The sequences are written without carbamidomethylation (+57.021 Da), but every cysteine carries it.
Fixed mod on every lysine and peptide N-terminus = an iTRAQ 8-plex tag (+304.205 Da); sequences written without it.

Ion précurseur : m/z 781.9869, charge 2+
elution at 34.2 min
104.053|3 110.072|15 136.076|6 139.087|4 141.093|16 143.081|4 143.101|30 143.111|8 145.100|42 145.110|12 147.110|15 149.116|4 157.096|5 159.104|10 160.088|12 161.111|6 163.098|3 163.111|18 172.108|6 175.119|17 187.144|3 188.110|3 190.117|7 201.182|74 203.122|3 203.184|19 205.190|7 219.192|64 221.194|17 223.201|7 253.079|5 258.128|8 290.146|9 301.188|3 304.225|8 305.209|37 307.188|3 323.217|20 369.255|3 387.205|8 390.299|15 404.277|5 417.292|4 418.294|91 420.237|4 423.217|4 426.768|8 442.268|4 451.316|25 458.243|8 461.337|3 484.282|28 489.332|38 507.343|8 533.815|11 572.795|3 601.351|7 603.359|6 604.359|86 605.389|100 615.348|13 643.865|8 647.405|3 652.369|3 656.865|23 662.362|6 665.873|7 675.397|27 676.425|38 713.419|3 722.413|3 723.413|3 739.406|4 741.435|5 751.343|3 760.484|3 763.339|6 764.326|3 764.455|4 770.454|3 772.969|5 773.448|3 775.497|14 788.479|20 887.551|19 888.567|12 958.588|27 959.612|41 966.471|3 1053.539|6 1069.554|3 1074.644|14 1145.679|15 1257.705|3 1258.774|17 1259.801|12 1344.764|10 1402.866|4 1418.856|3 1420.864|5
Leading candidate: IAN[Deamidated]AIVAPGK (prob. 0.99)
Mods: deamidation on N3 | Formula: C57[13C]14H123N17[15N]2O19 | Precursor error: -3.9 ppm | Share of listed intensity explained: 45% | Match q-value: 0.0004 | Neutral mass: 1561.959 Da
Annotation: whole tag at 305.209, a1 at 390.299, b1 at 418.294, y1 at 451.316, a2 at 461.337, b2 at 489.332, b3 at 604.359, y3 at 605.389, a4 at 647.405, b4 at 675.397, y4 at 676.425, a5 at 760.484, precursor-H2O++ at 772.969, y5 at 775.497, b5 at 788.479, b6 at 887.551, y6 at 888.567, b7 at 958.588, y7 at 959.612, y8 at 1074.644, y9 at 1145.679

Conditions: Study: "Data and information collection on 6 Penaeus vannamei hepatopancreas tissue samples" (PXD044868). The sample derives from Penaeus vannamei. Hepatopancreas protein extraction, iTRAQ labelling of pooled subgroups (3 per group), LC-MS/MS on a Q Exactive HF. Recorded for this sample: material: hepatopancreas; treatment: white spot syndrome virus infection; time: 12 h post infection. The protease here was trypsin. Recorded on Q Exactive HF.